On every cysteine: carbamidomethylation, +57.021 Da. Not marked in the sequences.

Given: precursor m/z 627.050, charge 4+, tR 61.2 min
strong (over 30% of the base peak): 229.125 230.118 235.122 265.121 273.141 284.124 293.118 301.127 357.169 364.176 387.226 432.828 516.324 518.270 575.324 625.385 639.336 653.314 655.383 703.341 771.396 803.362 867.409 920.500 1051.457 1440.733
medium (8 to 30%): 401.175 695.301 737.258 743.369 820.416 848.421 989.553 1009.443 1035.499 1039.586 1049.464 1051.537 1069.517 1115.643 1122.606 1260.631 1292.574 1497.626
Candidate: YHPEGPEGPTYEIDFTPPFRR - 0.90
Chemical formula: C116H161N29O34; Calculated monoisotopic mass: 2504.1761 Da; Measured neutral mass: 2504.171 Da
Identified fragments:
y6++ 387.23
y7 920.50
y8++ 518.27
y10++ 639.34
y11 1440.73
y12++ 771.40
y14++ 848.42
y18+++ 703.34
b2 301.13
y10-NH3 1260.63
internal-PEG 284.12

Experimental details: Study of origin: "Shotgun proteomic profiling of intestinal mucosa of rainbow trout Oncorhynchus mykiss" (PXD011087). The sample was prepared from Oncorhynchus mykiss. Sample conditions: material: posterior intestinal mucosa; treatment: mock exposure (sterile tryptic soya broth); time: 3 days post exposure; extract: FASP tryptic digest. Proteins were digested with trypsin. What were the spectra measured on? TripleTOF 5600.